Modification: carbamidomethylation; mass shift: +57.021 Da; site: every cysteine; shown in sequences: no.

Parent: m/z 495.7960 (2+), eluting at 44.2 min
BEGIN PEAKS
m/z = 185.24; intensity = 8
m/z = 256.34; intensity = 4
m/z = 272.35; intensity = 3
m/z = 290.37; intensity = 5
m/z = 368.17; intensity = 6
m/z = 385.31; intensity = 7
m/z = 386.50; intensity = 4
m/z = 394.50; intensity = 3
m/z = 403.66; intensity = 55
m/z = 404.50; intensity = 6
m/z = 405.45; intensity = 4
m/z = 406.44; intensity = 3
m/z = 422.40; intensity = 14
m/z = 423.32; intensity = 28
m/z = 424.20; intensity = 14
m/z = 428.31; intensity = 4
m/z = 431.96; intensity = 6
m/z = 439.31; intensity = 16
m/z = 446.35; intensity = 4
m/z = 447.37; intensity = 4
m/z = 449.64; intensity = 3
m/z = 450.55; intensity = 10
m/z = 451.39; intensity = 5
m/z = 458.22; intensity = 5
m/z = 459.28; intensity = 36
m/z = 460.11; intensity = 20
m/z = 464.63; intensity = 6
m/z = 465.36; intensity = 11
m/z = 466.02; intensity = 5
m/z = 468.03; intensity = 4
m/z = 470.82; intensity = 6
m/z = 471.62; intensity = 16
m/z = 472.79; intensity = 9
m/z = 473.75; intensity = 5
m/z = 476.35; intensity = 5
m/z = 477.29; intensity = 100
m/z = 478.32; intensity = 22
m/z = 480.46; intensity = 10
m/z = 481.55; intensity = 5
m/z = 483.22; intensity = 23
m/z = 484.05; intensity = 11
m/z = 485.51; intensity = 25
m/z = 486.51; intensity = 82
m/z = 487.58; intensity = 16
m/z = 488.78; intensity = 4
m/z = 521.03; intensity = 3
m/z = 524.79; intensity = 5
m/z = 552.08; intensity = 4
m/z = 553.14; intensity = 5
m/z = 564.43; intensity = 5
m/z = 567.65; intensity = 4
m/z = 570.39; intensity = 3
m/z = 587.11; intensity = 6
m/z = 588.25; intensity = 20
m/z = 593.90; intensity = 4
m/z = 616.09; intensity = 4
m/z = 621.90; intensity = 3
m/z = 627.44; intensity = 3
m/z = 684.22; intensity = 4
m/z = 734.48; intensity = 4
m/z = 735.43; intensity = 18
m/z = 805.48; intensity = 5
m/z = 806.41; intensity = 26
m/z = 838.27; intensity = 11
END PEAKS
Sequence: LAAFGQLHK(+6.02)
Certainty: confident, 99%
Competing matches: nothing close
Mods: a heavy SILAC label on K9; Theoretical neutral mass: 989.5754 Da; Precursor error: +2.1 ppm; Cleavages seen: 4 of 8; Protein: Interleukin enhancer-binding factor 3 (Ilf3, Q9Z1X4); Protein's organism: Mus musculus; Neutral mass: 989.577 Da; Order not shown by the fragments: F4-H8
Explained peaks:
BEGIN PEAKS
m/z = 185.24; intensity = 8; id = b2
m/z = 256.34; intensity = 4; id = ?
m/z = 272.35; intensity = 3; id = ?
m/z = 290.37; intensity = 5; id = ?
m/z = 368.17; intensity = 6; id = ?
m/z = 385.31; intensity = 7; id = ?
m/z = 386.50; intensity = 4; id = ?
m/z = 394.50; intensity = 3; id = ?
m/z = 403.66; intensity = 55; id = y7++
m/z = 404.50; intensity = 6; id = ?
m/z = 405.45; intensity = 4; id = ?
m/z = 406.44; intensity = 3; id = ?
m/z = 422.40; intensity = 14; id = ?
m/z = 423.32; intensity = 28; id = ?
m/z = 424.20; intensity = 14; id = ?
m/z = 428.31; intensity = 4; id = ?
m/z = 431.96; intensity = 6; id = ?
m/z = 439.31; intensity = 16; id = y8++
m/z = 446.35; intensity = 4; id = ?
m/z = 447.37; intensity = 4; id = ?
m/z = 449.64; intensity = 3; id = ?
m/z = 450.55; intensity = 10; id = ?
m/z = 451.39; intensity = 5; id = ?
m/z = 458.22; intensity = 5; id = ?
m/z = 459.28; intensity = 36; id = ?
m/z = 460.11; intensity = 20; id = ?
m/z = 464.63; intensity = 6; id = ?
m/z = 465.36; intensity = 11; id = ?
m/z = 466.02; intensity = 5; id = ?
m/z = 468.03; intensity = 4; id = ?
m/z = 470.82; intensity = 6; id = ?
m/z = 471.62; intensity = 16; id = ?
m/z = 472.79; intensity = 9; id = ?
m/z = 473.75; intensity = 5; id = ?
m/z = 476.35; intensity = 5; id = ?
m/z = 477.29; intensity = 100; id = ?
m/z = 478.32; intensity = 22; id = ?
m/z = 480.46; intensity = 10; id = ?
m/z = 481.55; intensity = 5; id = ?
m/z = 483.22; intensity = 23; id = ?
m/z = 484.05; intensity = 11; id = ?
m/z = 485.51; intensity = 25; id = ?
m/z = 486.51; intensity = 82; id = parent-H2O++
m/z = 487.58; intensity = 16; id = ?
m/z = 488.78; intensity = 4; id = ?
m/z = 521.03; intensity = 3; id = ?
m/z = 524.79; intensity = 5; id = ?
m/z = 552.08; intensity = 4; id = ?
m/z = 553.14; intensity = 5; id = ?
m/z = 564.43; intensity = 5; id = ?
m/z = 567.65; intensity = 4; id = ?
m/z = 570.39; intensity = 3; id = ?
m/z = 587.11; intensity = 6; id = ?
m/z = 588.25; intensity = 20; id = y5 or b6
m/z = 593.90; intensity = 4; id = ?
m/z = 616.09; intensity = 4; id = ?
m/z = 621.90; intensity = 3; id = ?
m/z = 627.44; intensity = 3; id = ?
m/z = 684.22; intensity = 4; id = ?
m/z = 734.48; intensity = 4; id = ?
m/z = 735.43; intensity = 18; id = y6
m/z = 805.48; intensity = 5; id = ?
m/z = 806.41; intensity = 26; id = y7
m/z = 838.27; intensity = 11; id = b8
END PEAKS

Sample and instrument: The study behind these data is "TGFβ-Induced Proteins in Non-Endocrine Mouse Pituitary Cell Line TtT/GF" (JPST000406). Taxon: Mus musculus. Sample details: strain: TtT/GF; material: cultured cells; silac mix: vehicle (light) and TGFβ (heavy); fraction: fraction 23. The protease here was trypsin. The mass spectrometer was LTQ Orbitrap. Fragment m/z values are accurate only to about 0.5.